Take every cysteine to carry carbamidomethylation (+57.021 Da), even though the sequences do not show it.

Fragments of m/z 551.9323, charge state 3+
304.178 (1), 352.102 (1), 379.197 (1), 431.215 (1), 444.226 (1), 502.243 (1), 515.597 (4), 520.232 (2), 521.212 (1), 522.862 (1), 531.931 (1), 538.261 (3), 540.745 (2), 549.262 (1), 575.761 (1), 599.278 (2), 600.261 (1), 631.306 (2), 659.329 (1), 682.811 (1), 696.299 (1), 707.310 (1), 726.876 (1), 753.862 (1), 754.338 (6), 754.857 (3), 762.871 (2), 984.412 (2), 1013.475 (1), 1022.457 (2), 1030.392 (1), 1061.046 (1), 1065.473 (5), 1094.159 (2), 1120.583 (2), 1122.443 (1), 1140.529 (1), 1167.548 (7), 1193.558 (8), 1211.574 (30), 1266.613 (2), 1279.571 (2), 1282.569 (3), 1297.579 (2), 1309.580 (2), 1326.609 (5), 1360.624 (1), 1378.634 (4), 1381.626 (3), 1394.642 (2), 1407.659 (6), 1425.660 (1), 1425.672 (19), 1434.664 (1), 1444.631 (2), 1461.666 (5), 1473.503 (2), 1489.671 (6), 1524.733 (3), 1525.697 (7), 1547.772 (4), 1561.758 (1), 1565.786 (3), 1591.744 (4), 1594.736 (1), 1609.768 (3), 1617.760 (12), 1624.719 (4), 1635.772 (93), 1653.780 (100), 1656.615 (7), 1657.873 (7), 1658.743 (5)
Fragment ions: 1013.475 = y8 | 1211.574 = y10 +PT | 1326.609 = y11 +D | 1425.672 = y12 +V | 1524.733 = y13 +V | 762.871 = y13++ | 754.338 = b13++ | 1193.558 = y10-H2O | 1309.580 = y11-NH3 | 1407.659 = y12-H2O | 753.862 = y13-H2O++ | 1489.671 = b13-H2O | 1653.780 = precursor
Candidate peptides:
* EVVDPTKCNLLAEK + a calcium ion in place of two protons (+37.947 Da) (site open) [40%]
Neutral mass: 1652.775 Da

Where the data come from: Taxon: Homo sapiens. Sample conditions: strain: Caco-2; material: cells. Proteolysis was carried out with trypsin. The instrument used was Q Exactive. Fragment m/z values are singly charged equivalents where a charge could be assigned, and as recorded otherwise.